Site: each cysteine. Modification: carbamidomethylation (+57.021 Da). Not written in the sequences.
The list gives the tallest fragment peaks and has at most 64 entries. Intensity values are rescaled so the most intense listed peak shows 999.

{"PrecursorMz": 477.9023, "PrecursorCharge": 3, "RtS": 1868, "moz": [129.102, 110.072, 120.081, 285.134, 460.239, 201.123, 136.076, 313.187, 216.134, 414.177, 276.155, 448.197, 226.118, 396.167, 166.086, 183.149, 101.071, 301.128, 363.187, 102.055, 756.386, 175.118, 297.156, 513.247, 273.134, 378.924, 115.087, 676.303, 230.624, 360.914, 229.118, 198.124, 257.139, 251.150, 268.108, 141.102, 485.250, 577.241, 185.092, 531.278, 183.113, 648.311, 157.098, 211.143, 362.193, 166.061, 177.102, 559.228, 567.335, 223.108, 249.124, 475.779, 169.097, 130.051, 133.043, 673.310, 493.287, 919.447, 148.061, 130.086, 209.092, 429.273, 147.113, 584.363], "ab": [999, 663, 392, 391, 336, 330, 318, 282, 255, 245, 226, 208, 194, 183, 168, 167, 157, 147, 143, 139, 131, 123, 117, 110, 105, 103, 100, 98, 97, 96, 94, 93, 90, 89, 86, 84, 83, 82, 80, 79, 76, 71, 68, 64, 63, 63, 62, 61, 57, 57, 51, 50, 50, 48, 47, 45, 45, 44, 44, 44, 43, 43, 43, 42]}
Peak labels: 148.061 = y1, 276.155 = y2, 363.187 = y3, 460.239 = y4, 230.624 = y4^2, 531.278 = y5, 756.386 = y7, 919.447 = y8, 229.118 = b2, 513.247 = b4, 676.303 = b5, 130.051 = y1-18, 257.139 = y5-18^2, 201.123 = a2, 485.250 = a4, 648.311 = a5, 297.156 = int(PQA), 313.187 = int(PSK), 396.167 = int(EFH-18), 414.177 = int(EFH), 448.197 = int(FHY), 577.241 = int(EFHY), 101.071 = Q immonium, 102.055 = E immonium, 110.072 = H immonium, 120.081 = F immonium, 136.076 = Y immonium
Candidate: VEFHYPQAPSKE
Match probability: 0.99
PTMs: none; Bond coverage: 8 of 11; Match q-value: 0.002; Protein: Matrix extracellular phosphoglycoprotein (Mepe, Q9ES02); Protein positions: 291-302

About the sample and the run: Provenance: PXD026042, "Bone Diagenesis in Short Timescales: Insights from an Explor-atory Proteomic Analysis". The sample analysed here came from Rattus rattus. Bone decalcified in 10% formic acid; the insoluble pellet was extracted with guanidine hydrochloride, buffer-exchanged, reduced, alkylated, trypsin-digested and C18-desalted; nanoLC-MS/MS on a Q Exactive Plus with a top-10 DDA method. Recorded for this sample: material: limb bone; extract: acid-insoluble guanidine hydrochloride extract. Proteolysis: trypsin.